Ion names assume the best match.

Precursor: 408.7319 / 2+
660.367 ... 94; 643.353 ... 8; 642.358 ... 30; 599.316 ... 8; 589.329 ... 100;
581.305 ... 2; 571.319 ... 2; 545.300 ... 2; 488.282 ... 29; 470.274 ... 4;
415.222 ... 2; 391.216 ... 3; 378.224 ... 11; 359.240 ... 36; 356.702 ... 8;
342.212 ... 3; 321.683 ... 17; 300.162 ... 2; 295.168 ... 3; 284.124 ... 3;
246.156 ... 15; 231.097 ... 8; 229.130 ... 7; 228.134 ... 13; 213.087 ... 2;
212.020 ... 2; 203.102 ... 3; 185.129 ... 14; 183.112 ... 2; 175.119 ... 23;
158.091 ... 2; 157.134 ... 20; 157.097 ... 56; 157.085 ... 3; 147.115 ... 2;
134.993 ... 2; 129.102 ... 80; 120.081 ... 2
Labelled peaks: y(1) = 175.119, y(2) = 246.156, y(3) = 359.240, y(4) = 488.282, y(5) = 589.329, y(5)²⁺ = 295.168, y(6) = 660.367, b(1) = 157.097, b(2) = 228.134, y(1)-NH3 = 158.091, y(2)-NH3 = 229.130, y(3)-NH3 = 342.212, y(4)-H2O = 470.274, y(6)-H2O²⁺ = 321.683, a(1) = 129.102, LA-CO internal = 157.134, LA internal = 185.129, TE-CO internal = 203.102, TE-H2O internal = 213.087, TE internal = 231.097, ATEL internal = 415.222
Best candidate: [+43.0058]-LATELAR [90%]
Modifications: carbamylation on the N-terminus
Formula: C34H61N11O12
Error: -1.1 ppm
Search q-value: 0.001
Precursor neutral mass: 815.449 Da

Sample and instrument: Proteins were proteolysed with trypsin. Spectrometer: Q Exactive Plus.